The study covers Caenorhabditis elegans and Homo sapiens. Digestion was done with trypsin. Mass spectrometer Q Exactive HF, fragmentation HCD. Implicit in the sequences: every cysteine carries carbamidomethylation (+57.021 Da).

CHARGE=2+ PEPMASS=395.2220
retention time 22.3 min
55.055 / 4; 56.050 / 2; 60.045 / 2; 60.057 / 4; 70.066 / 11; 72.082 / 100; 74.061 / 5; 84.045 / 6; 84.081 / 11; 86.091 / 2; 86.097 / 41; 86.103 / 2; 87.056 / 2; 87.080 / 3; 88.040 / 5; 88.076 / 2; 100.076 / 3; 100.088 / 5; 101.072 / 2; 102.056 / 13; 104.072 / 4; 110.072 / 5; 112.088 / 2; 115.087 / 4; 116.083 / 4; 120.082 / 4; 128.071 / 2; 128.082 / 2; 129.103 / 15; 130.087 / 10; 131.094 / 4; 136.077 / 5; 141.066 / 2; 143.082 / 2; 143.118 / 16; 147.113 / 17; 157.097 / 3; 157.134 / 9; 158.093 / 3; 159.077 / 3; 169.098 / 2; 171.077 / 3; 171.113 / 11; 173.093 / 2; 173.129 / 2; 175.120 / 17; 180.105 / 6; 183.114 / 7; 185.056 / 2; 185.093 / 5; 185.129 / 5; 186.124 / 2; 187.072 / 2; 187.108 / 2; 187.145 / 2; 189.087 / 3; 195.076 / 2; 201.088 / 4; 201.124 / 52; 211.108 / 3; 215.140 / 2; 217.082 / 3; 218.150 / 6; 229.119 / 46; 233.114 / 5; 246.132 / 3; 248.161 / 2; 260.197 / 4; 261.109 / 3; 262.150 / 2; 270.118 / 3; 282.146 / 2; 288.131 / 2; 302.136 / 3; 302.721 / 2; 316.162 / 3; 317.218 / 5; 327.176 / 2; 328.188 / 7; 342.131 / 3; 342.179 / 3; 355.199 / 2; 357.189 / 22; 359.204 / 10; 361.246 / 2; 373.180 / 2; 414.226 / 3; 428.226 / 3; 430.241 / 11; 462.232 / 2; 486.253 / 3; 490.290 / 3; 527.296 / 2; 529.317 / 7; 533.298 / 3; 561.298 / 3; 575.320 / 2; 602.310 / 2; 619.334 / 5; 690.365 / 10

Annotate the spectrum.
147.113 y1 +K
260.197 y2 +L
361.246 y3 +T
490.290 y4 +E
619.334 y5 +E
690.365 y6 +A
171.113 b2 +VA
129.103 y1-H2O
130.087 y1-NH3
602.310 y5-NH3
282.146 b3-H2O
143.118 a2
72.082 imm(V)
74.061 imm(T)
84.045 imm(E-H2O)
84.081 imm(K-NH3)
86.097 imm(L/I)
102.056 imm(E)

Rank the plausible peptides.
VAEETLK [0.98]

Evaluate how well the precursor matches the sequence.
The theoretical m/z is 395.2213, which gives an error of +1.9 ppm.

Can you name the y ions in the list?
y1, y2, y3, y4, y5 and y6.

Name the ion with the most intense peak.
What appears at m/z 72.082 is imm(V), namely the immonium ion of valine.

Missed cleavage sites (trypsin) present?
None.